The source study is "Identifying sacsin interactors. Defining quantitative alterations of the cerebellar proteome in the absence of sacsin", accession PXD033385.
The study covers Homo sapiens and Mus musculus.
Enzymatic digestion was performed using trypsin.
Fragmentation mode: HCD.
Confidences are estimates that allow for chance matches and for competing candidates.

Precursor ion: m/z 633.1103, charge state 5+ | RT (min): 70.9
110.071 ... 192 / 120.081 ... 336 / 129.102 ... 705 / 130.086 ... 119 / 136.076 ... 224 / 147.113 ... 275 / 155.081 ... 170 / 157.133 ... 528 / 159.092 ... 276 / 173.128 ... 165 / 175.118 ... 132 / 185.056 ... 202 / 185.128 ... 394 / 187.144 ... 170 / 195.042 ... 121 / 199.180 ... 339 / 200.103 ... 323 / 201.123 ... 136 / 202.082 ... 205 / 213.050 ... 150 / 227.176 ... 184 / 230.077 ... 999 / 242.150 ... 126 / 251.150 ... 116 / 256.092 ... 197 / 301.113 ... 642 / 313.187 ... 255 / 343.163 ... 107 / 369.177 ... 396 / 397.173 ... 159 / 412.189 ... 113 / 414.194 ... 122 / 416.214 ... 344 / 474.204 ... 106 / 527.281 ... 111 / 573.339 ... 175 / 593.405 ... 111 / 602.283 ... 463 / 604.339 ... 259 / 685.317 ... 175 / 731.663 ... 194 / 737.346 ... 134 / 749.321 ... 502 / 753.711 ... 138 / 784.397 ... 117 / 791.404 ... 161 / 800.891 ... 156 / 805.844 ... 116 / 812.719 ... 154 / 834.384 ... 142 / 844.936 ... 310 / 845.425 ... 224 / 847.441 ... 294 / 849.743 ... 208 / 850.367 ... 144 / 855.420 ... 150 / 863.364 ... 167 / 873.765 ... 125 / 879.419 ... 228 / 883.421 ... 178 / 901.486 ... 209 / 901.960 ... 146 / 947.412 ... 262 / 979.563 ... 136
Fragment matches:
ion	m/z
y1+	147.113
y4+	416.214
y6+	602.283
y7+	749.321
y8+	850.367
y9+	947.412
y9++	474.204
y15++	805.844
y16++	863.364
y20+++	737.346
y22+++	812.719
y23+++	855.420
b2+	230.077
b3+	301.113
b4+	414.194
b5+	527.281
y1-H2O+	129.102
y1-NH3+	130.086
y7-CH4SO+	685.317
b2-NH3+	213.050
b4-NH3+	397.173
a2+	202.082
int. LAQ	313.187
immonium Y	136.076
Sequences that fit:
- DNALLAQLIQDKLDAYKADDPTM(ox)GEGPDK	99%
Modifications: oxidation on M23; Calculated mass: 3160.5234 Da; Explained intensity: 45%; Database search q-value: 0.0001; Source protein: Syntaxin-binding protein 1 (STXBP1, P61764); Observed mass: 3160.515 Da; Residues whose order the peaks leave open: D1-N2, Q10-L13, A15-D20, G24-E25, G26-D28